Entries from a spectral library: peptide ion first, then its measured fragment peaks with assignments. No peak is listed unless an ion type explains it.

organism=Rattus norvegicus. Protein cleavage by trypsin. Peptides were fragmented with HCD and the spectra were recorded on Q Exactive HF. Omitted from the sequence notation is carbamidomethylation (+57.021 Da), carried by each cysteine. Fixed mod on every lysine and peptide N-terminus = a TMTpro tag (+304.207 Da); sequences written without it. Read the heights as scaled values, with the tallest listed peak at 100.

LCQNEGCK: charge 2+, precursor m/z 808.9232
289.097 12 CQ internal
305.214 100 whole tag
390.303 57 a1
403.140 10 CQN internal
418.298 88 b1
451.320 53 y1
550.334 19 a2
578.329 34 b2
611.350 13 y2
668.372 59 y3
678.392 11 a3
706.388 22 b3
779.404 9 y4-H2O
792.435 12 a4
797.415 19 y4
820.430 23 b4
911.455 15 y5
921.474 12 a5
949.473 25 b5
1006.494 9 b6
1199.545 9 y7
Certainty: firm, 99%

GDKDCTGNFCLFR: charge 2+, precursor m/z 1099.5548
120.081 19 imm. F
158.093 14 y1-NH3
175.119 84 y1
305.215 42 whole tag
322.188 18 y2
362.236 11 b1
435.272 15 y3
477.263 44 b2
595.303 15 y4
839.387 10 y6-NH3
913.434 15 y7
914.437 17 y7 13C
1014.481 12 y8
1015.486 14 y8 13C
1024.593 17 b4
1174.514 86 y9
1175.517 100 y9 13C
Certainty: firm, 99%

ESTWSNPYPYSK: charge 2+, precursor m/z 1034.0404
159.092 7 imm. W
233.129 13 PY-CO internal
261.124 8 PY internal
305.215 25 whole tag
348.156 5 PYS internal
406.262 10 a1
434.257 37 b1
451.320 29 y1
521.290 22 b2
538.353 35 y2
594.342 9 a3
604.327 13 b3-H2O
622.338 32 b3
701.416 9 y3
780.422 16 a4
780.460 7 y4-H2O
798.469 100 y4
808.417 16 b4
867.455 5 a5
877.438 10 b5-H2O
895.449 16 b5
961.533 13 y5
981.499 9 a6
991.480 13 b6-H2O
1009.492 42 b6
1058.584 18 y6
1106.545 5 b7
Certainty: firm, 99%